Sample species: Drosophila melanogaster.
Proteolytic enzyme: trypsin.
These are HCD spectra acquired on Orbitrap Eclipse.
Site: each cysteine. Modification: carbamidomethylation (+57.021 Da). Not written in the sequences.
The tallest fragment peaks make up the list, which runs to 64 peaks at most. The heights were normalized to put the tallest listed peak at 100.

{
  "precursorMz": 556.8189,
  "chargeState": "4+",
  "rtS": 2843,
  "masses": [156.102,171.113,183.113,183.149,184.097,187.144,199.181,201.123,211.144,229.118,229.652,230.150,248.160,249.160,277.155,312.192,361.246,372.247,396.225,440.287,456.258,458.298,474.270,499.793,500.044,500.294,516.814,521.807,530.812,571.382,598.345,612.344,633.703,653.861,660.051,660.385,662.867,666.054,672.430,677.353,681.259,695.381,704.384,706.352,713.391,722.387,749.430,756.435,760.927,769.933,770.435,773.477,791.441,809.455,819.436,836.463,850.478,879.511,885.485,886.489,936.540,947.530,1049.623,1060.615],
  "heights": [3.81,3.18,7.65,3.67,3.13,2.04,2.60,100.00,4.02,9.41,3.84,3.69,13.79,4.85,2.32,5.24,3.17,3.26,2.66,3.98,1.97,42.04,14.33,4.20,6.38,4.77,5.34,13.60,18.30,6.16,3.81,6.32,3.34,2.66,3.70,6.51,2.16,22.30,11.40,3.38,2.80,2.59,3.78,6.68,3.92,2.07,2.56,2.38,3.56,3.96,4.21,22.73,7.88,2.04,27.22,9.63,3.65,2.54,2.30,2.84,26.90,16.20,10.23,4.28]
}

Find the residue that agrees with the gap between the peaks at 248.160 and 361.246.
The residue mass of leucine or isoleucine (L/I) is 113.084, which matches the gap of 113.086.

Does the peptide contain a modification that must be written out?
No, nothing to report.

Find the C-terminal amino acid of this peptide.
Lysine, K.

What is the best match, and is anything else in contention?
DLPTTRSYLKLYTTLPLTK
Posterior probability: 99%
Next best: none close

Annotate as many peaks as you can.
183.149 (int LP-CO); 201.123 (a2); 211.144 (int LP); 229.118 (b2); 229.652 (y4 2+); 230.150 (y2-H2O); 248.160 (y2); 249.160 (int YL-CO); 277.155 (int YL); 312.192 (int LPT); 361.246 (y3); 440.287 (y4-H2O); 456.258 (int PTTR); 458.298 (y4); 499.793 (y17 4+); 500.044 (y17 4+ isotope); 500.294 (y17 4+ 2nd isotope); 571.382 (y5); 633.703 (y16 3+); 666.054 (y17 3+); 672.430 (y6); 706.352 (int PTTRSY); 773.477 (y7); 936.540 (y8); 1049.623 (y9)